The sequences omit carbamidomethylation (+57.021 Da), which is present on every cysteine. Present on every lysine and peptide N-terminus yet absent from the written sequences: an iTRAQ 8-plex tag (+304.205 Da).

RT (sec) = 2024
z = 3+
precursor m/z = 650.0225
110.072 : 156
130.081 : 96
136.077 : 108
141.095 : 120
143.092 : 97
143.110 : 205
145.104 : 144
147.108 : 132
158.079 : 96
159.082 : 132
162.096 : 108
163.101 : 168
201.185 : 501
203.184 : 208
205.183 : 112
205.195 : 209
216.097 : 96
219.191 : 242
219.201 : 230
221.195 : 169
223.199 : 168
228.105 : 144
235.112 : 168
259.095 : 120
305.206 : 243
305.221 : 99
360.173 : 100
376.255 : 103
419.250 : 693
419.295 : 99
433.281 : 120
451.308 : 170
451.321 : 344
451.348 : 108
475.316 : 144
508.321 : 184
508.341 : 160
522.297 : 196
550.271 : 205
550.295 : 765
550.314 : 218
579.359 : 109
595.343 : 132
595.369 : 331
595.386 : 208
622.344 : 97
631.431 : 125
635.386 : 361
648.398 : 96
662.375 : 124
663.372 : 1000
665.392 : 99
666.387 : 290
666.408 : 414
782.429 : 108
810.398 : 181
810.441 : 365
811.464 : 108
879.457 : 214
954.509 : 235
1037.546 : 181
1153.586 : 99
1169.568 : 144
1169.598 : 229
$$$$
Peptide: NMLFSGTNIASGK
Estimated confidence: 99%
Not ruled out: -
Calculated mass: 1947.0709 Da; Intensity explained: 43%; Bonds covered: 10 of 12; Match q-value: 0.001; Organism: Felis catus; Measured neutral mass: 1947.046 Da; Order not shown by the fragments: S5-G6, T7-N8
Ions assigned: 451.321 y1 +K | 508.341 y2 +G | 595.369 y3 +S | 666.408 y4 +A | 419.250 b1 +N | 550.295 b2 +M | 663.372 b3 +L | 810.441 b4 +F | 954.509 b6 +SG | 1169.598 b8 +TN | 648.398 y4-18 | 879.457 b5-18 | 1037.546 b7-18 | 522.297 a2 | 635.386 a3 | 216.097 internal TN

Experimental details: Sampled organism(s): Felis catus. Sample conditions: time: 7 days post-infection. Peptides were produced with trypsin as the protease. The instrument was TripleTOF 5600.